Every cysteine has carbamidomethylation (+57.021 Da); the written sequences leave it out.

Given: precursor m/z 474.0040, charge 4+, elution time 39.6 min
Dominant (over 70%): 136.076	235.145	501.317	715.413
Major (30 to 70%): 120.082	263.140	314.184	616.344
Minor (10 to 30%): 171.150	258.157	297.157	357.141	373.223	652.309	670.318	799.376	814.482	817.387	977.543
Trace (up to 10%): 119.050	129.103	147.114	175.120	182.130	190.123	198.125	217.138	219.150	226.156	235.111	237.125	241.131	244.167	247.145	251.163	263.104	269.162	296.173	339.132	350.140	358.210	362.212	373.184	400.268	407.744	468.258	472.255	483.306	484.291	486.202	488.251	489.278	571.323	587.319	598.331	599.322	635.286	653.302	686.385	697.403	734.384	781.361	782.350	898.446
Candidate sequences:
#1 KANPGSDFVYVVDTRPK | secure
Mods: none | Theoretical neutral mass: 1891.9792 Da | Mass error: +4.1 ppm | Matched intensity: 86% | Bonds covered: 12 of 16 | Protein: Phosphatidylinositol-3-phosphate phosphatase MTMR7 (MTMR7, Q9Y216) | Location: 228-244 | Taxon: Homo sapiens | Neutral mass: 1891.987 Da | Stretches of unproven order: K1-N3, P4-G5, S6-D7
Peaks accounted for: imm F at 120.082 | y1-H2O+ at 129.103 | imm Y at 136.076 | y1+ at 147.114 | b2-H2O+ at 182.130 | internal FV-CO at 219.150 | y2-H2O+ at 226.156 | internal VY-CO at 235.145 | y2+ at 244.167 | internal FV at 247.145 | y4++ at 251.163 | internal TR at 258.157 | internal DF at 263.104 | internal VY at 263.140 | b3-H2O+ at 296.173 | b3-NH3+ at 297.157 | b3+ at 314.184 | internal PGSD at 357.141 | y6++ at 358.210 | internal VYV at 362.212 | internal DTR at 373.184 | y3+ at 400.268 | y7++ at 407.744 | b5+ at 468.258 | internal VDTR at 472.255 | y4-H2O+ at 483.306 | y4-NH3+ at 484.291 | y8++ at 489.278 | y4+ at 501.317 | y5-H2O+ at 598.331 | y5-NH3+ at 599.322 | y5+ at 616.344 | b7-H2O+ at 652.309 | b7+ at 670.318 | y6-H2O+ at 697.403 | y6+ at 715.413 | b8-H2O+ at 799.376 | y7+ at 814.482 | b8+ at 817.387 | b9-H2O+ at 898.446 | y8+ at 977.543

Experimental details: Organism of origin: Homo sapiens. Proteolytic enzyme: trypsin. Tandem mass spectra were obtained by HCD.